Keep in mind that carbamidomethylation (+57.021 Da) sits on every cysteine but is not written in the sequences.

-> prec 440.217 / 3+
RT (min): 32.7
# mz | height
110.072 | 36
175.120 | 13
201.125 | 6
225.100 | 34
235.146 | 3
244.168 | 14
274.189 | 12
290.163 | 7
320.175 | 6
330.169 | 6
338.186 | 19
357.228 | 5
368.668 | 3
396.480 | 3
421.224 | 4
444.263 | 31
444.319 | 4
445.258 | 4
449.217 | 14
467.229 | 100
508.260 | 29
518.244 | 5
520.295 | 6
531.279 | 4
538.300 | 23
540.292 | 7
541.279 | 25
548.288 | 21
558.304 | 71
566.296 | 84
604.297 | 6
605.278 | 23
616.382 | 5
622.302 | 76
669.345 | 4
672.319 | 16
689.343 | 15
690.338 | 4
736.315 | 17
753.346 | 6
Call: HSLEVMNSM(ox)VR (near certain)
Chemical formula: C53H91N17O18S2
Theoretical neutral mass: 1317.6169 Da
Intensity explained: 85%
Bond coverage: 9 of 10
Source protein: Tyrosine-protein phosphatase non-receptor type 14 (PTPN14, Q15678)
Species: Homo sapiens
Stretches of unproven order: H1-S2
Peak identities:
- H immonium, 110.07
- y1, 175.12
- int. SL, 201.13
- b2, 225.10
- y2, 274.19
- b3-H2O, 320.18
- int. SLE, 330.17
- b3, 338.19
- y3-CH4SO, 357.23
- y3, 421.22
- y4-CH4SO, 444.26
- b4-H2O, 449.22
- b4, 467.23
- y4, 508.26
- a5, 538.30
- b5-H2O, 548.29
- y5-CH4SO, 558.30
- b5, 566.30
- y5-H2O, 604.30
- y5-NH3, 605.28
- y5, 622.30
- y6-CH4SO, 689.34
- y6-NH3, 736.32
- y6, 753.35

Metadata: Material from Homo sapiens was analysed. Enzyme used for proteolysis: trypsin. Which fragmentation method? HCD.